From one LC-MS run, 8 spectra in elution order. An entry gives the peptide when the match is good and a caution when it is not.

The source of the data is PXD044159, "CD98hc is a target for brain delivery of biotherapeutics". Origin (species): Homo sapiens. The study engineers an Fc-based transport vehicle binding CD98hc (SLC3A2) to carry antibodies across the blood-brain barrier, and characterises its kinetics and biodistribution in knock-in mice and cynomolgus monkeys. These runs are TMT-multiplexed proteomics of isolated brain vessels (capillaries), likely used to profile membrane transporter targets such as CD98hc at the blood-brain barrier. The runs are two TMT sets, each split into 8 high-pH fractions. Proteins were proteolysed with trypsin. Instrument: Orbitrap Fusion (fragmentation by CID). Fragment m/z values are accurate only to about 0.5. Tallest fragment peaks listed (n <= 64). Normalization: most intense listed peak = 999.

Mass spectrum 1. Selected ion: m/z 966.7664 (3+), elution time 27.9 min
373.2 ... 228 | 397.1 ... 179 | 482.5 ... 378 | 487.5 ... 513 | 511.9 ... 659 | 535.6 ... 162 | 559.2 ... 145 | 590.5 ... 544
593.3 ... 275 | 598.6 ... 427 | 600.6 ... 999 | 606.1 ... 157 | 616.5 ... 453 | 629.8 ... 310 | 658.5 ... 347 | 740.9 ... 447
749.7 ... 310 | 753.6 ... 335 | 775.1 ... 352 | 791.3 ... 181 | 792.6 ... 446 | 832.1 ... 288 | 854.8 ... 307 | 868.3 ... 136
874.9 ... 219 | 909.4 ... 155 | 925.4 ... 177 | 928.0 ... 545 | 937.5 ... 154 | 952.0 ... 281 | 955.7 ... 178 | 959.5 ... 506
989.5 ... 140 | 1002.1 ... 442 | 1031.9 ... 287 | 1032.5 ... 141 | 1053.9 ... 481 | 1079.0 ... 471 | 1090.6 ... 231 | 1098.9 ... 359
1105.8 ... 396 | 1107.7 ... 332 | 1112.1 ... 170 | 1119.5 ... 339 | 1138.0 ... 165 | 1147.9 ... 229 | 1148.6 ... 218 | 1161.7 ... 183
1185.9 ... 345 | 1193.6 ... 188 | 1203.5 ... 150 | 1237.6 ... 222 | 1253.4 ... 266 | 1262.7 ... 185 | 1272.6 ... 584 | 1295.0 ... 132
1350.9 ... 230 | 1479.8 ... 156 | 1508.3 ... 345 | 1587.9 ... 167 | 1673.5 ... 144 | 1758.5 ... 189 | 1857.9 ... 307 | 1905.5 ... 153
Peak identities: y5 792.6, y8 +GEE 1107.7, y11 +GGE 1350.9, y12 +E 1479.8, y17++ 1147.9, b7 1032.5, b8 +E 1161.7, b11++ +EEE 775.1, b13++ +GG 832.1, b16++ +EGE 989.5, b17++ +E 1053.9, y8-NH3 1090.6, b9-H2O 1272.6, b19-H2O++ 1138.0, b21-H2O++ or b21-NH3++ 1253.4
Call: EESEEAK[+229.1629]EEEEGGEGEEGEETK[+229.1629] (near certain, 99%)
Precursor mass error: -1.9 ppm
Protein match: Neurofilament light polypeptide (NEFL, P07196)
Taxon: Homo sapiens

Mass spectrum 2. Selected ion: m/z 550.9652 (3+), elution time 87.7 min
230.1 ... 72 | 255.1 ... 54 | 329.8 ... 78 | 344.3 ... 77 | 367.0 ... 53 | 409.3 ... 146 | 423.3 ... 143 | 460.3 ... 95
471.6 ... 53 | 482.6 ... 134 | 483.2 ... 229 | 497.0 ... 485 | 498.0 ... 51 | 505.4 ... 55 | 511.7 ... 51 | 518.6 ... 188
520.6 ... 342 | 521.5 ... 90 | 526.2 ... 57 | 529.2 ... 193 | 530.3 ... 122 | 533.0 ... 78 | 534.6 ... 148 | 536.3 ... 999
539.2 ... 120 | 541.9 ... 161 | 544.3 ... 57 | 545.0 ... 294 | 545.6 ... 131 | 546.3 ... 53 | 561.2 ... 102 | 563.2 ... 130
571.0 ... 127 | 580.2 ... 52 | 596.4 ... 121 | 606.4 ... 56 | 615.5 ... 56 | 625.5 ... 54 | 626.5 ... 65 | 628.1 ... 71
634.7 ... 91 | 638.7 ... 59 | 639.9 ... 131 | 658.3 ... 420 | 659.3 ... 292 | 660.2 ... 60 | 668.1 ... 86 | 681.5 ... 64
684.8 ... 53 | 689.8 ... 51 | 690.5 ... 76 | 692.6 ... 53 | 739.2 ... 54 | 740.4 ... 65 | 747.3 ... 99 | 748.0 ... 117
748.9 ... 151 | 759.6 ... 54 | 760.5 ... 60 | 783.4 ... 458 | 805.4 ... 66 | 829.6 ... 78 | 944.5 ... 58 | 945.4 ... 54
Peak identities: y4 460.3, y5 +T 561.2, y6 +P 658.3, y6++ 329.8, y7 +F 805.4, b4++ 423.3, b5++ +F 497.0, b6++ +P 545.6, y2-NH3 255.1, b6-H2O++ 536.3, prec-H2O+++ 545.0
Call: [+229.1629]-RWC[+57.0215]LFPTSTPR picked at isotope +1 (near certain, 98%)
Protein match: Bifunctional arginine demethylase and lysyl-hydroxylase JMJD6 (JMJD6, Q6NYC1)
Taxon: Homo sapiens

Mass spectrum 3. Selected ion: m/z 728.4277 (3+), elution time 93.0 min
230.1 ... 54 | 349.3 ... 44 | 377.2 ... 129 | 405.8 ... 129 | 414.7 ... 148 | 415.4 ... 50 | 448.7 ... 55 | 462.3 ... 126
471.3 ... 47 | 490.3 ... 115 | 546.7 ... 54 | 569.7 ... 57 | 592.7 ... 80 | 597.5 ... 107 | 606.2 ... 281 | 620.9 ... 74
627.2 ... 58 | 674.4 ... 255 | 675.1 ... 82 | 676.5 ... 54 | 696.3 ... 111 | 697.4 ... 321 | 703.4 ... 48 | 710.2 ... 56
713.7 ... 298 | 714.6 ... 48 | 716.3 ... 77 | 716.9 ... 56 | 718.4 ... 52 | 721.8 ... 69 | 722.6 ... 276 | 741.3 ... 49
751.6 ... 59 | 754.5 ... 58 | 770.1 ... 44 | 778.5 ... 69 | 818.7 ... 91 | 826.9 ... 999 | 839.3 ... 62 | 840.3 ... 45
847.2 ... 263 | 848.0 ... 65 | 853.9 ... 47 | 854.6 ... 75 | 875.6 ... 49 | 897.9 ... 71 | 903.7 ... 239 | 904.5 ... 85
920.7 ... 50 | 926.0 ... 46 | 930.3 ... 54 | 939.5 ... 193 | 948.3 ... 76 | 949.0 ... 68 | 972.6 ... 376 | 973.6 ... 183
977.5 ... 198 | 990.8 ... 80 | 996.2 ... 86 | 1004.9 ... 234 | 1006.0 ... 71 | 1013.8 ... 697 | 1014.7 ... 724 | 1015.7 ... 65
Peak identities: y8 875.6, y9 +P 972.6, y14++ 778.5, y15++ +H 847.2, y16++ +L 903.7, b1 +[+229.1629]-F 377.2, b2 +L 490.3, b3 +H 627.2, b4 +N 741.3, b8++ 606.2, b11++ +PSL 754.5, b12++ +Q 818.7, b15++ +AST 948.3, b16++ +L 1004.9, a1 349.3, a2 462.3, b5++ or y11+++ 414.7, y9 isotope 973.6
Call: [+229.1629]-FLHNSILRPSLQASTLR picked at isotope +1 (near certain, 99%)
Protein match: Glutathione hydrolase 5 proenzyme (GGT5, P36269)
Taxon: Homo sapiens

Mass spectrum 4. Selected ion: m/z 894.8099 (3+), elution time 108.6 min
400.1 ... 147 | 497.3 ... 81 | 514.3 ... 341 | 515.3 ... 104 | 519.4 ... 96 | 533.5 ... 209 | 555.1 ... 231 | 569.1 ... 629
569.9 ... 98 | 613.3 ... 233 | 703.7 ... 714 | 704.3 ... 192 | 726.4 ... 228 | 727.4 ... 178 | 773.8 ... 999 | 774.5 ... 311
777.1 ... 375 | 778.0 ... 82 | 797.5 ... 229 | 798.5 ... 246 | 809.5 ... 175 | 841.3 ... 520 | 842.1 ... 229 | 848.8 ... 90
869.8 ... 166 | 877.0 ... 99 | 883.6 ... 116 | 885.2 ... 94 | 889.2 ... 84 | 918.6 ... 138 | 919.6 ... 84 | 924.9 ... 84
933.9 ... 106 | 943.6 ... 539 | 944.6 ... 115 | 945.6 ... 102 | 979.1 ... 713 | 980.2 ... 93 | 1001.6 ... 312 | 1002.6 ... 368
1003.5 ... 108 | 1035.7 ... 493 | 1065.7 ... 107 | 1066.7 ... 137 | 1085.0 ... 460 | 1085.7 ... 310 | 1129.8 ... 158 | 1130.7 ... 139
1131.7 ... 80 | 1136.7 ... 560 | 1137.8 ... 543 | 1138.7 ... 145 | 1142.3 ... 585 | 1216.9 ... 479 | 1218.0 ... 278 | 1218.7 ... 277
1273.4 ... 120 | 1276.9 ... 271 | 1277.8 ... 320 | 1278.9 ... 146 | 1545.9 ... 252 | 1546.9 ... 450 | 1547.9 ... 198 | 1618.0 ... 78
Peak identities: y4 514.3, y5 +V 613.3, y6 +L 726.4, y7 +A 797.5, y9 +GF 1001.6, y11 +FQ[+0.9840] 1277.8, y14 +PGD 1546.9, y14++ 773.8, y15 +A 1618.0, y15++ 809.5, b6 918.6, b7 +F 1065.7, b7++ 533.5, b8 +A 1136.7, b8++ 569.1, b11++ +PGD 703.7, b12++ +F 777.1, b13++ +Q[+0.9840] 841.3, b15++ +GF 943.6, b16++ +A 979.1, b17++ +L 1035.7, b18++ +V 1085.0, b19++ +N 1142.3, y4-NH3 497.3, prec-H2O+++ 889.2, y4 isotope 515.3, b6 isotope 919.6, y11 isotope 1278.9, y14 isotope 1547.9
Call: [+229.1629]-HLISTHFAPGDFQ[+0.9840]GFALVNPQR (likely, 80%)

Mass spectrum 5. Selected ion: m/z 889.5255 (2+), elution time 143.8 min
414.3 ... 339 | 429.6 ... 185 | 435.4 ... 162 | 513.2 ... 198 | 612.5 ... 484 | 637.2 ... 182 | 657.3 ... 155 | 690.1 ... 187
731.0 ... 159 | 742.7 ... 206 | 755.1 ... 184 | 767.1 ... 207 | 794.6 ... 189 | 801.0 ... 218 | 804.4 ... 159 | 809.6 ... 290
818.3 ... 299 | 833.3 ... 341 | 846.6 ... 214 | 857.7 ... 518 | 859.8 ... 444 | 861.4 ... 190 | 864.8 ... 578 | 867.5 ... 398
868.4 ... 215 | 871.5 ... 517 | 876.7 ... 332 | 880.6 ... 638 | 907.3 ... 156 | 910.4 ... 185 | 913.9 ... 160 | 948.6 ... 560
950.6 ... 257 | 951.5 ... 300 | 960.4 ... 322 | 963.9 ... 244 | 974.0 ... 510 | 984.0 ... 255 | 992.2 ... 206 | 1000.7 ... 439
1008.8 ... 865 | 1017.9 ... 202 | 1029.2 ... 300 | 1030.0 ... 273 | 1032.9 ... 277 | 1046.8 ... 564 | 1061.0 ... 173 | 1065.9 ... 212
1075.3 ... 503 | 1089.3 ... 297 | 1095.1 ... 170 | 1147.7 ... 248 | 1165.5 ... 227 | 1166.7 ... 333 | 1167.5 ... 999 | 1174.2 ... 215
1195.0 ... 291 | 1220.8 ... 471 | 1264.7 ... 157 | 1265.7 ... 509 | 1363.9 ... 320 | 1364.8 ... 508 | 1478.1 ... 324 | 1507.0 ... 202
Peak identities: y8 951.5, y10 +TL 1165.5, y11 +V 1264.7, y12 +V 1363.9, b2 +[+229.1629]-AI 414.3, b3 +V 513.2, b4 +V 612.5, y10-H2O 1147.7
Call: [+229.1629]-AIVVTLSYSLQTPR picked at isotope +1 (long shot, 35%)

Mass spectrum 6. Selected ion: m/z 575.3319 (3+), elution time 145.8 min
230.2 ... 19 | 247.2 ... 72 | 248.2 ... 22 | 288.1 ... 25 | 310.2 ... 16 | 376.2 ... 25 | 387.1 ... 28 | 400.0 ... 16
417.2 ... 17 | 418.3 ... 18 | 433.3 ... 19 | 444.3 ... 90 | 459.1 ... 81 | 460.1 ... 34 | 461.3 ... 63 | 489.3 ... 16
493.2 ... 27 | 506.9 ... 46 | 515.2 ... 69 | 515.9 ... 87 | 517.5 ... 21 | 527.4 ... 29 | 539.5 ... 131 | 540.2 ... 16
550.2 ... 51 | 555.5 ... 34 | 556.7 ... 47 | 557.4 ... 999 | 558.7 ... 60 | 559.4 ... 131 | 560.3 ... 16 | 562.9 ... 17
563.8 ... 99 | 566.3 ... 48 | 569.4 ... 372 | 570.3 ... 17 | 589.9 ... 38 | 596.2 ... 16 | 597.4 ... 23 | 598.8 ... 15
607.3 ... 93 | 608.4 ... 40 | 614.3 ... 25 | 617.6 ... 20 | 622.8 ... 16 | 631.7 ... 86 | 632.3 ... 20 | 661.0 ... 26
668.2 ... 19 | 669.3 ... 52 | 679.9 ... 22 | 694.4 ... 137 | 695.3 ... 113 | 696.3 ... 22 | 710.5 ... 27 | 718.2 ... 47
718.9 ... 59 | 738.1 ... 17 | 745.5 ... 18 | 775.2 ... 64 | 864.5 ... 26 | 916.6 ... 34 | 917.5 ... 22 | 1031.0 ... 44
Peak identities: y2 +IR 288.1, y4 +GV 444.3, y5 +Y 607.3, y6 +S 694.4, y8 +GL 864.5, y10++ +MN 555.5, b3 +[+229.1629]-AIL 527.4, b4 +S 614.3, b7 +MNG 916.6, b7++ 459.1, b8++ +L 515.2, prec-H2O+++ 569.4, y5 isotope 608.4, b7 isotope 917.5
Call: [+229.1629]-AILSMNGLSYGVIR picked at isotope +1 (very likely, 95%); [+229.1629]-AILSMN[+0.9840]GLSYGVIR (long shot, 5%)
Protein match: Disco-interacting protein 2 homolog B (DIP2B, Q9P265)
Taxon: Homo sapiens

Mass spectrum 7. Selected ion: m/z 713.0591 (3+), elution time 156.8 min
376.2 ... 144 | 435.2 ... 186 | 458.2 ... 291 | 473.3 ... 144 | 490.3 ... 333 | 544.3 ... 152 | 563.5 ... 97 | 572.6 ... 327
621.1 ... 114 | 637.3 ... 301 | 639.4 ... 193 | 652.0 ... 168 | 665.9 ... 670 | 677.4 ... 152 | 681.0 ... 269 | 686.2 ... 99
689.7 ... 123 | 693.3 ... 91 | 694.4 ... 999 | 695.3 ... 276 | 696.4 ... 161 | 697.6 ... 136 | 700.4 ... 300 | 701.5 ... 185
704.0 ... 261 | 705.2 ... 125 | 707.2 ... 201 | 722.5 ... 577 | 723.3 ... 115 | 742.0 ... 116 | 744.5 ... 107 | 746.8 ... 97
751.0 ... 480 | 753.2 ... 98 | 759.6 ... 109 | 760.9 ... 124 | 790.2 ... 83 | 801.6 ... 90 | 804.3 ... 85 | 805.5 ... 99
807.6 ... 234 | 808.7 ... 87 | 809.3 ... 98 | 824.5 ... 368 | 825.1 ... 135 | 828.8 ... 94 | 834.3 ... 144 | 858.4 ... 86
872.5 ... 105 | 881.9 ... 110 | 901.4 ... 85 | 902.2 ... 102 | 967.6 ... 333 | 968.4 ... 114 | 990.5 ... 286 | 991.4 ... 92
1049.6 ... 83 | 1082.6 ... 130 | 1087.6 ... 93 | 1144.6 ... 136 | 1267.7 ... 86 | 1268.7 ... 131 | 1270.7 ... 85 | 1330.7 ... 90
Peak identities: y1 +K[+229.1629] 376.2, y2 +N 490.3, y3 +F 637.3, y4 +G 694.4, b3 +[+229.1629]-SVG 473.3, b5 +VQ 700.4, b8 +GSG 901.4, b9 +W 1087.6, b9++ 544.3, b10 +G 1144.6, b10++ 572.6, b11 +W 1330.7, b11++ 665.9, b12++ +L 722.5, b13++ +G 751.0, b14++ +F 824.5, y4-NH3 677.4, b13-H2O++ 742.0, b15-H2O++ 872.5, prec-H2O+++ 707.2, y4 isotope 695.3
Call: [+229.1629]-SVGVQGSGWGWLGFNK[+229.1629] (near certain, 99%)
Precursor mass error: +1.5 ppm
Protein match: Superoxide dismutase [Mn], mitochondrial (SOD2, P04179)
Taxon: Homo sapiens

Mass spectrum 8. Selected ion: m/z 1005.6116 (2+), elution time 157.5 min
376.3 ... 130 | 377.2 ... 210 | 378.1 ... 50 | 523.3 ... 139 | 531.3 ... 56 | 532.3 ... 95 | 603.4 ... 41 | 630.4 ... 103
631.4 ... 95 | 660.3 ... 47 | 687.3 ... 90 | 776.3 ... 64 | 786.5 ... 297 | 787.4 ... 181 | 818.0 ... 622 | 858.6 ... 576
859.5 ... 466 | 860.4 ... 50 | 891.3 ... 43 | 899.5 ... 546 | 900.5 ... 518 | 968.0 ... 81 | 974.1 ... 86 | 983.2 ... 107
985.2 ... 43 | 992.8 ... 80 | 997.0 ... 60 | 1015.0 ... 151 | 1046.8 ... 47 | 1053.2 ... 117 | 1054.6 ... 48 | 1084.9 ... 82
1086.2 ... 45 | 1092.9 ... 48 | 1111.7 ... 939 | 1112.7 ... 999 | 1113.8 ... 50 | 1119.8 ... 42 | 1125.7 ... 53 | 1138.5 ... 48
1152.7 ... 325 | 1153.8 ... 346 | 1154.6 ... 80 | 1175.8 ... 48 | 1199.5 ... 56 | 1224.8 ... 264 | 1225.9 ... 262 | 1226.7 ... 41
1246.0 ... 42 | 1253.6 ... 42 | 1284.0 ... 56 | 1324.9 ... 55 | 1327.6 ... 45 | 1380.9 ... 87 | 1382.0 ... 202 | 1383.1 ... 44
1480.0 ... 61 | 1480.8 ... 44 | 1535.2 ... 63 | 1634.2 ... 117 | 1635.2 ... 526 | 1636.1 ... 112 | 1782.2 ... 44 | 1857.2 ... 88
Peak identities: y1 +K[+229.1629] 376.3, y3 +GV 532.3, y4 +A 603.4, y5 +G 660.3, y7 +PT 858.6, y10 +PGV 1111.7, y11 +L 1224.8, y13 +GV 1380.9, y14 +V 1480.0, y16 +PG 1634.2, y16++ 818.0, b1 +[+229.1629]-F 377.2, b3 +PG 531.3, b4 +V 630.4, b5 +G 687.3, b6 +V 786.5, b7 +L 899.5, b10 +PGV 1152.7, b16 1635.2, b1 isotope 378.1, b6 isotope 787.4, y14 isotope 1480.8, b16 isotope 1636.1
Call: [+229.1629]-FPGVGVLPGVPTGAGVK[+229.1629] (near certain, 99%)
Precursor mass error: +0.4 ppm
Protein match: Elastin (ELN, P15502)
Taxon: Homo sapiens